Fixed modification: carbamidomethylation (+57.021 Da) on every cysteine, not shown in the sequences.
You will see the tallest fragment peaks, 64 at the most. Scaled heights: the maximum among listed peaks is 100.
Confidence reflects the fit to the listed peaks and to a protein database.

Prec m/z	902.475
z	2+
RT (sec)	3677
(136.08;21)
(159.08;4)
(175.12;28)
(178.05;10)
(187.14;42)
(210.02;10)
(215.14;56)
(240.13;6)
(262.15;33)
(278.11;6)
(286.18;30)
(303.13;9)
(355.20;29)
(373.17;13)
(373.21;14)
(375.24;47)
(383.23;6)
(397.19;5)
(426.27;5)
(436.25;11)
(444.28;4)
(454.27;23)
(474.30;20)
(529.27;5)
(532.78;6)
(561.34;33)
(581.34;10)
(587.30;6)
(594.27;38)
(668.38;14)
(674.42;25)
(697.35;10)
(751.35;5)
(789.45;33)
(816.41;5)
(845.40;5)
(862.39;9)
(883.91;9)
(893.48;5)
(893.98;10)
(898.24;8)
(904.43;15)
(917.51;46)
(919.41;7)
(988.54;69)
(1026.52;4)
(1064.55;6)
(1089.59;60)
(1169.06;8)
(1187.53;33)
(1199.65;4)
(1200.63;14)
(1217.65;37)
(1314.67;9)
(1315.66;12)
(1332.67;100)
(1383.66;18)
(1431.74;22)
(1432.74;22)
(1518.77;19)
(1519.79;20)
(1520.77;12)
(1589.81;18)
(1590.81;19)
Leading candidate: TLASVDQTAQDLSVLSR, probability 0.99
Molecular formula: C75H130N22O29
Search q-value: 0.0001
Organism: Synechocystis sp.
Precursor neutral mass: 1802.935 Da
Stretches of unproven order: T1-L2
Identified fragments: 175.12: y1; 262.15: y2; 375.24: y3; 474.30: y4; 561.34: y5; 674.42: y6; 789.45: y7; 917.51: y8; 988.54: y9; 1089.59: y10; 1217.65: y11; 1332.67: y12; 1431.74: y13; 1518.77: y14; 1589.81: y15; 215.14: b2; 286.18: b3; 373.21: b4; 587.30: b6; 816.41: b8; 1199.65: y11-H2O; 1200.63: y11-NH3; 1314.67: y12-H2O; 1315.66: y12-NH3; 355.20: b4-H2O; 454.27: b5-H2O; 697.35: b7-H2O; 187.14: a2; 159.08: internal-AS; 373.17: internal-ASVD; 1432.74: y13 13C; 1590.81: y15 13C

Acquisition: Material from Synechocystis sp. PCC 6803 substr. GT-S was analysed. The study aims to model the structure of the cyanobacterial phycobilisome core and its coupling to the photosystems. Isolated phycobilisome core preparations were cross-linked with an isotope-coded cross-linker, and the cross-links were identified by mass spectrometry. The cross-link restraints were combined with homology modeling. Recorded for this sample: treatment: BS3 chemical cross-linking. The protease used was trypsin. Mass spectrometer used: Q Exactive HF.